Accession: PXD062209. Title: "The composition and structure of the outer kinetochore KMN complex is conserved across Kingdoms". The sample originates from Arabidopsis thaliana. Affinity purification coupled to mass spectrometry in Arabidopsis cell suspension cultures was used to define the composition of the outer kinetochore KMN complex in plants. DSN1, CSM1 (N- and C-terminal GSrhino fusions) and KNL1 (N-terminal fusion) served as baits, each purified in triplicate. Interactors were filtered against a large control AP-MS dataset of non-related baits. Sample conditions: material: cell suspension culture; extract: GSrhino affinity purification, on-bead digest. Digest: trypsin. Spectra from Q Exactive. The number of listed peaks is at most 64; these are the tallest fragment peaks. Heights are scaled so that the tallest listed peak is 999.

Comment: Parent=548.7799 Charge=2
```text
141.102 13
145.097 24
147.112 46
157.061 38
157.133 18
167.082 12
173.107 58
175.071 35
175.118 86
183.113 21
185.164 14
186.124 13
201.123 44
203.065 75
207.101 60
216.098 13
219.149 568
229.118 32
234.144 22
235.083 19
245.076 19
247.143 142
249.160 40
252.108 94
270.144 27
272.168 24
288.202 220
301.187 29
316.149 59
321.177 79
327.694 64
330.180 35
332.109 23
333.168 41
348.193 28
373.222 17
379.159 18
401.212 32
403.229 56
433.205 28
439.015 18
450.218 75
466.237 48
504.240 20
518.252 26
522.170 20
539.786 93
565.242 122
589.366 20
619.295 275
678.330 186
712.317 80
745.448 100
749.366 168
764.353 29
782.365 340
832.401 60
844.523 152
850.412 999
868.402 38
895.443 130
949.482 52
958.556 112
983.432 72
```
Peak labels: 147.112 [y1], 234.144 [y2], 321.177 [y3], 450.218 [y4], 565.242 [y5], 678.330 [y6], 749.366 [y7], 850.412 [y8], 949.482 [y9], 247.143 [b2], 348.193 [b3], 832.401 [y8-H2O], 466.237 [y9-H2O 2+], 330.180 [b3-H2O], 401.212 [b4-H2O], 219.149 [a2], 157.061 [internal-SS-H2O], 175.071 [internal-SS], 183.113 [internal-VT-H2O], 201.123 [internal-VT], 229.118 [internal-LD], 245.076 [internal-DE], 332.109 [internal-DES]
Best candidate: FVTALDESSK
Confidence: very strong
Matched intensity: 52%
Bond coverage: 9 of 9
Precursor neutral mass: 1095.545 Da
Residues whose order the peaks leave open: none
Looks chimeric with: SDLYTDDIR/2 at m/z 549.26, with 175.118 [y1], 203.065 [b2], 288.202 [y2], 316.149 [b3], 403.229 [y3], 518.252 [y4], 782.365 [y6], 895.443 [y7]